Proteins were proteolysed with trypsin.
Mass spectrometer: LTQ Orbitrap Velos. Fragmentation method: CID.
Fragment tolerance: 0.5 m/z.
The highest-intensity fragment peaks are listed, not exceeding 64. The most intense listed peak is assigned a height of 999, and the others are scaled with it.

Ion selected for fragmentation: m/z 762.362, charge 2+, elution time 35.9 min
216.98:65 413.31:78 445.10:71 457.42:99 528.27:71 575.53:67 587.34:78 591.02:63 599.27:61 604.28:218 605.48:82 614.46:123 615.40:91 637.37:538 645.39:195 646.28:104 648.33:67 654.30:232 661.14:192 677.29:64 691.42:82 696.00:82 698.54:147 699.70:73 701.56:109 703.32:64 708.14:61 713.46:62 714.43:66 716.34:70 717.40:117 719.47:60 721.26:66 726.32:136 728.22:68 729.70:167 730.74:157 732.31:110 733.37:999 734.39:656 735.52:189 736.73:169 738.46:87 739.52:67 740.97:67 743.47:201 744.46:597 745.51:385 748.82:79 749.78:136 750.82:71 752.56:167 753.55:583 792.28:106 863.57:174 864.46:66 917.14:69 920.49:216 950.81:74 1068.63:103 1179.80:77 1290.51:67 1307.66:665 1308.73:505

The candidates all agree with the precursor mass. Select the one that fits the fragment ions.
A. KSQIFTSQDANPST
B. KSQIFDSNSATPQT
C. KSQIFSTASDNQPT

C - KSQIFSTASDNQPT.

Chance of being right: 99%
Labelled peaks:
216.98,y2
457.42,b4
587.34,b5-NH3
604.28,b5
661.14,y6
691.42,b6
714.43,y7-H2O
732.31,y7
753.55,precursor-H2O 2+
792.28,b7
863.57,b8
864.46,b8 iso1
920.49,y9
1179.80,b11
1307.66,b12